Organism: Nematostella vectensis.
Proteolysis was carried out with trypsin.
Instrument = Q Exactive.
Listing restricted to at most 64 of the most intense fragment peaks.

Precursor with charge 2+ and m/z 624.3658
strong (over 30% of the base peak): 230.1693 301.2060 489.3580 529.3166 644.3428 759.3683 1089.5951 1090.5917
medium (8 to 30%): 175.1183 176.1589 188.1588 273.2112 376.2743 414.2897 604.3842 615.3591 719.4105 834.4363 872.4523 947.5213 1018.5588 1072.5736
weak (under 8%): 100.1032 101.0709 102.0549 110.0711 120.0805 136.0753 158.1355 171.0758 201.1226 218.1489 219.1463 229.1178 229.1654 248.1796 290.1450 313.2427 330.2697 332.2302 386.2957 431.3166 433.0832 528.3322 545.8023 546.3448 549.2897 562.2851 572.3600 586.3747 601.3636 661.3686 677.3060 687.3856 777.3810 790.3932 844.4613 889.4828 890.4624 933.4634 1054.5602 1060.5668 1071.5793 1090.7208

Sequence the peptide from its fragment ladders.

The uncharged mass of the precursor at m/z 624.3658 (2+) is 1246.717 Da.

y series, C-terminal residue first, counted from water plus a proton (19.018):
y1 376.2743: +357.2565 = K(+229.16)
y2 489.3580: +113.0837 = L/I
y3 604.3842: +115.0262 = D
y4 719.4105: +115.0263 = D
y5 834.4363: +115.0258 = D
y6 947.5213: +113.0850 = L/I
Subtracting the last y ion from MH+: 300.20 = A with the terminal +229.16

b ladder, read from the N-terminal end, beginning with a proton (1.007):
b1 301.2060: +300.1987 = A with the terminal +229.16
b2 414.2897: +113.0837 = L/I
b3 529.3166: +115.0269 = D
b4 644.3428: +115.0262 = D
b5 759.3683: +115.0255 = D
b6 872.4523: +113.0840 = L/I
From: last b ion; to: whole peptide (MH+ - H2O); difference: 357.26 = K(+229.16)

[+229.1629]-ALDDDLK[+229.1629], calculated mass 1246.717 Da, is the peptide that was matched. Note that the steps do not separate L from I.

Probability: 95%
Not ruled out: [+229.1629]-AIDDDIK[+229.1629] (5%)
Peaks accounted for (top candidate): y1 at 376.2743, y2 at 489.3580, y3 at 604.3842, y4 at 719.4105, y5 at 834.4363, y6 at 947.5213, b1 at 301.2060, b2 at 414.2897, b3 at 529.3166, b4 at 644.3428, b5 at 759.3683, b6 at 872.4523, y3-H2O at 586.3747, a1 at 273.2112, a2 at 386.2957, a6 at 844.4613, precursor-H2O(2+) at 615.3591, int. LD-CO at 201.1226, int. LD at 229.1178, whole tag at 230.1693